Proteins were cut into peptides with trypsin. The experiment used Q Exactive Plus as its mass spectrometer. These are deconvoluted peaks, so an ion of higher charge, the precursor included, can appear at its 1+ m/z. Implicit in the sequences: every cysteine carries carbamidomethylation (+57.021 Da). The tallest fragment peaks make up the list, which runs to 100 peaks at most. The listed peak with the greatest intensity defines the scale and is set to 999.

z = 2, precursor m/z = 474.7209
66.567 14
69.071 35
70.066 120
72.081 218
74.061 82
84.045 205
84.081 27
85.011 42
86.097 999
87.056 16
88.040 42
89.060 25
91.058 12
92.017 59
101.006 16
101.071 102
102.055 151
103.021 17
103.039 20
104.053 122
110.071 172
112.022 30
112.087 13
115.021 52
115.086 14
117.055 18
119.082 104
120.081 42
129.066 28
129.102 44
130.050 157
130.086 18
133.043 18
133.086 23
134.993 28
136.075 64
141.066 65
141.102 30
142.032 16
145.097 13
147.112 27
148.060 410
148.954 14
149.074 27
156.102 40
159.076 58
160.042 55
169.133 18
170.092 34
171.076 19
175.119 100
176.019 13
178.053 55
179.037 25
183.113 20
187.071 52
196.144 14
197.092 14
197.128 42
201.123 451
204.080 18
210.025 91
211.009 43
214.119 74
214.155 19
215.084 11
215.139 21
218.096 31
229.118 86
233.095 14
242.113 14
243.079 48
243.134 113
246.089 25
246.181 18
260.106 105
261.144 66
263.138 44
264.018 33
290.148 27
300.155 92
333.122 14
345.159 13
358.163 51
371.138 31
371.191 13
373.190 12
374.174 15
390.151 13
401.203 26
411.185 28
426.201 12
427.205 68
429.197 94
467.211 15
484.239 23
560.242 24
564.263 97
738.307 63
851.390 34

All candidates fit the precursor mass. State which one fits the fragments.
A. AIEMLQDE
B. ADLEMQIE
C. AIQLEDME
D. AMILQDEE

B fits best.

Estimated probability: 0.98
Fragment ions:
Imm-L/I	86.097
y1	148.060
Imm-E-H2O	84.045
y1-H2O	130.050
Imm-E	102.055
Imm-M	104.053
y2-H2O	243.134
Imm-Q	101.071
b4	429.197
b3	300.155
y2	261.144
a2	159.076
b2	187.071
DLE internal	358.163
Imm-D	88.040
b4-H2O	411.185
a4	401.203
b5	560.242
LEM internal	374.174
y3-H2O	371.191
MQI internal	373.190